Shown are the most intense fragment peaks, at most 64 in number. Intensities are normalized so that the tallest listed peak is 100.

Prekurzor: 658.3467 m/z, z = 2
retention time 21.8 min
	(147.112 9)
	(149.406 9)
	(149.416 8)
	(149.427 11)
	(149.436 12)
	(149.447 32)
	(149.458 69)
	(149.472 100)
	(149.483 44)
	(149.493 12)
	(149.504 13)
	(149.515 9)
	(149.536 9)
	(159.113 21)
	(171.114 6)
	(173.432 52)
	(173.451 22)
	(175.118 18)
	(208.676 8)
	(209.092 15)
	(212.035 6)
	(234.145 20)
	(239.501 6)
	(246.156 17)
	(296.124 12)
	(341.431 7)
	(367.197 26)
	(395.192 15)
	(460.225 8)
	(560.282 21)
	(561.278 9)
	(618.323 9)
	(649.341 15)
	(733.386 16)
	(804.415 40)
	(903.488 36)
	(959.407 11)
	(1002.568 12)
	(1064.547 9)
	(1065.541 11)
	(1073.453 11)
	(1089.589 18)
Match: EPSVVAIRDDSK
Estimated confidence: almost certain, 99%
PTMs: none; Elemental formula: C55H94N16O21; Monoisotopic mass: 1314.6779 Da; Explained intensity: 31%; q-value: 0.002; Source protein: Cell shape-determining protein MreB (mreB2, Q18B05); Species: Clostridioides difficile; Precursor neutral mass: 1314.679 Da; Order not shown by the fragments: E1-P2, I7-D10
Ions assigned: 804.415 (y7) | 903.488 (y8) | 367.197 (y6++) | 234.145 (y2) | 1089.589 (y10) | 733.386 (y6) | 209.092 (b2-H2O) | 395.192 (b4-H2O) | 649.341 (p-H2O++) | 1002.568 (y9) | 296.124 (b3-H2O) | 1065.541 (b10-NH3) | 1064.547 (b10-H2O) | 147.112 (y1)

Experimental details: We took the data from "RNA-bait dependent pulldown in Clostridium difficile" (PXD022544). Organism of origin: Clostridioides difficile 630. Sample conditions: strain: 630; material: cell lysate; extract: RNA-bait pull-down eluate (streptavidin beads). Digest: trypsin. For these measurements the instrument was Orbitrap Fusion and fragmentation was done by HCD.